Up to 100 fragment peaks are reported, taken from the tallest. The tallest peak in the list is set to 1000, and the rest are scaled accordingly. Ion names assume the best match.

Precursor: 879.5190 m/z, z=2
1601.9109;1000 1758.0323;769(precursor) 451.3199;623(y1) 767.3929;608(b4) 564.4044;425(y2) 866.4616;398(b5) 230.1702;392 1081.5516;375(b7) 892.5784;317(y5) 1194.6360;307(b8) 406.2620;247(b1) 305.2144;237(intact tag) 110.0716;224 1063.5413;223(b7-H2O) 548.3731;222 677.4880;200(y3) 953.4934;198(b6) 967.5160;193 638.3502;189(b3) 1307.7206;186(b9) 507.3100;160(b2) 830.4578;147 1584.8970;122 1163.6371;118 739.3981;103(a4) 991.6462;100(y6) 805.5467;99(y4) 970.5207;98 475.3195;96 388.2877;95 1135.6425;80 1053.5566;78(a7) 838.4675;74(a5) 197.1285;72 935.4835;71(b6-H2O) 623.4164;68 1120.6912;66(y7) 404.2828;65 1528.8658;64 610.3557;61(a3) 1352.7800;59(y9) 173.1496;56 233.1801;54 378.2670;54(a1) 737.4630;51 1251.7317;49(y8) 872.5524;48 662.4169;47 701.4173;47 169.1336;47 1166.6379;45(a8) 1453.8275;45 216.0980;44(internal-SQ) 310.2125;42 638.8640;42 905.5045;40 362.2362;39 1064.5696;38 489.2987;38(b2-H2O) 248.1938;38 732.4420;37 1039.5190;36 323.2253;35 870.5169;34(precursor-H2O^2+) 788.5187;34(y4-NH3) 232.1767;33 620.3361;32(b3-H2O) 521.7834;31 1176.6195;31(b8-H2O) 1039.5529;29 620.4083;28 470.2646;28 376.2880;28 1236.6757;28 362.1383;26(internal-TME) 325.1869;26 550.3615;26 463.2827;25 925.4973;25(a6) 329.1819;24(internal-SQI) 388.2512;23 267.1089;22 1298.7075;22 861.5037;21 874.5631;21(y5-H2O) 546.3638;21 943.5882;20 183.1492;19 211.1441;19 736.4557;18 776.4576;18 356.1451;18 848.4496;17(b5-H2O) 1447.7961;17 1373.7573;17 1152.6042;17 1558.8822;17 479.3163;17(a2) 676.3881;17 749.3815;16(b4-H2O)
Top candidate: [TMTpro]-TTMEVSQILK[TMTpro], probability 99%
Molecular formula: C65[13C]14H138N14[15N]4O23S
Monoisotopic mass: 1757.0254 Da
Explained intensity: 60%
Bonds covered: 9 of 9
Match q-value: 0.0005
Species: Python bivittatus
Stretches of unproven order: none

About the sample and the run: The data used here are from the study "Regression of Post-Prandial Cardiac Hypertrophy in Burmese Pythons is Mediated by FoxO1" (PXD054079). Species of origin: Python bivittatus. Experimental condition: material: heart ventricle tissue; mixed: pooled feeding timepoints (TMT multiplex). Peptides were generated by digestion with trypsin. Which instrument? Q Exactive HF-X. Fragment peaks have been charge-reduced to 1+ wherever their charge could be determined.